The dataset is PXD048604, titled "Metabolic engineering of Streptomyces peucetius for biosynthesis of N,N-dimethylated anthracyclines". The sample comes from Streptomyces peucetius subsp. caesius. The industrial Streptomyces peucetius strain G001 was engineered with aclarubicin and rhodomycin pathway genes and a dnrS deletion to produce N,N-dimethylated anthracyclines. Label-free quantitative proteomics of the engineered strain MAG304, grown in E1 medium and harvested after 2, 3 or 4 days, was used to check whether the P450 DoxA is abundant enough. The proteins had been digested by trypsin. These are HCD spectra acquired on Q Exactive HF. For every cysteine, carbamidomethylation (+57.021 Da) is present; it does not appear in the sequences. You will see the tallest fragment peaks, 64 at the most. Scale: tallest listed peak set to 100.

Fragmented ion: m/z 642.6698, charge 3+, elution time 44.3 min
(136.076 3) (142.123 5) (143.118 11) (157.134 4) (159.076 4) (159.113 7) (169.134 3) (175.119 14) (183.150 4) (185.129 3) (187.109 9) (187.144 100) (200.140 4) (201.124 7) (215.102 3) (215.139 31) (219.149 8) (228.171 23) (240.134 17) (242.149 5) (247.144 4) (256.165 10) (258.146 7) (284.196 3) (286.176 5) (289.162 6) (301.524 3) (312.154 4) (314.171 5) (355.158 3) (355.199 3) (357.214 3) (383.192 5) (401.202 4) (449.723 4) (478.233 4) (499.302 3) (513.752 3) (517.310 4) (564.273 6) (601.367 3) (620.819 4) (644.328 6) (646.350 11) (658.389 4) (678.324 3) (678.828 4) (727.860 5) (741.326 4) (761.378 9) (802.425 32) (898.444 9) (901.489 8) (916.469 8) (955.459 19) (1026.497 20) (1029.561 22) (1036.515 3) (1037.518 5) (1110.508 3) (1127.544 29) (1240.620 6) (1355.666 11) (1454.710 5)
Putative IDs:
1. TLASVVDITAGHDEQTIR [0.99]
Modified residues: none; Mass error: +1.1 ppm; Bond coverage: 13 of 17; From protein: Lysine--tRNA ligase (lysS, A0ABY6I9K9); Position in protein: 418-435
Peaks accounted for:
mz,ion
175.119,y1
517.310,y4
646.350,y5
761.378,y6
898.444,y7
449.723,y7++
955.459,y8
478.233,y8++
1026.497,y9
513.752,y9++
1127.544,y10
564.273,y10++
1240.620,y11
620.819,y11++
1355.666,y12
678.324,y12++
1454.710,y13
727.860,y13++
215.139,b2
286.176,b3
499.302,y4-H2O
1110.508,y10-NH3
355.199,b4-H2O
187.144,a2
157.134,int. LA-CO
159.076,int. AS
159.113,int. SV-CO
185.129,int. LA
187.109,int. SV
215.102,int. VD
240.134,int. ASV-H2O
258.146,int. ASV
314.171,int. VVD
357.214,int. ASVV
401.202,int. SVVD
678.828,y12++ isotope